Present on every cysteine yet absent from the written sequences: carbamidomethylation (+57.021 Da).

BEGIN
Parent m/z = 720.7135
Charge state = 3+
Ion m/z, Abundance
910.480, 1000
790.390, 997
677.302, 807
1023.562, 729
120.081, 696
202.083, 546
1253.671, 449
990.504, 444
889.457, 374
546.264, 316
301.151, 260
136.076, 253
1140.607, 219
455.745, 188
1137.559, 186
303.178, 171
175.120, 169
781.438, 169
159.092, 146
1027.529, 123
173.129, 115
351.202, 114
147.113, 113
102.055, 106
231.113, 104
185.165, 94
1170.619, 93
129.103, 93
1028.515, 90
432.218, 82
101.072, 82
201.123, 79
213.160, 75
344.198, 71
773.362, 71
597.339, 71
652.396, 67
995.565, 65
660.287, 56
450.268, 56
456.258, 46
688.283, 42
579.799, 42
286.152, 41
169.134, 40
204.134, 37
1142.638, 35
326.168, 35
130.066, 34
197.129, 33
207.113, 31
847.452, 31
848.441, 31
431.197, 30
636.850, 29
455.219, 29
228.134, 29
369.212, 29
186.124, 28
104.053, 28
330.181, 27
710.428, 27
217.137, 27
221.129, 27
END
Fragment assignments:
- b7, 910.480
- y6, 790.390
- y5, 677.302
- b8, 1023.562
- imm(F), 120.081
- b10-H2O, 1253.671
- y8, 990.504
- y7, 889.457
- y4, 546.264
- b7^2, 455.745
- y2, 303.178
- y1, 175.120
- b6, 781.438
- imm(W), 159.092
- internal TV-CO, 173.129
- imm(E), 102.055
- internal VL-CO, 185.165
- b9, 1170.619
- y3, 432.218
- imm(Q), 101.072
- internal TV, 201.123
- internal VL, 213.160
- y6-NH3, 773.362
- b5, 652.396
- a8, 995.565
- y5-NH3, 660.287
- y2-NH3, 286.152
- internal PV-CO, 169.134
- a9, 1142.638
- internal PV, 197.129
- imm(M), 104.053
Call: WRIPVEELFTVLMNEQR
Chance of being right: 99%
Mods: none; Formula: C98H154N26O27S; Monoisotopic mass: 2159.1197 Da; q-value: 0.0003; Species: Trypanosoma brucei; Measured neutral mass: 2159.119 Da

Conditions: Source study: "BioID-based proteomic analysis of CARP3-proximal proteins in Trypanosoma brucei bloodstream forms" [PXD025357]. organism=Trypanosoma brucei. Experimental condition: material: cells; time: bloodstream form. Proteolysis was carried out with trypsin. Data acquired on Q Exactive. The peak lists were processed by MaxQuant, which moves fragments of known charge to their 1+ m/z.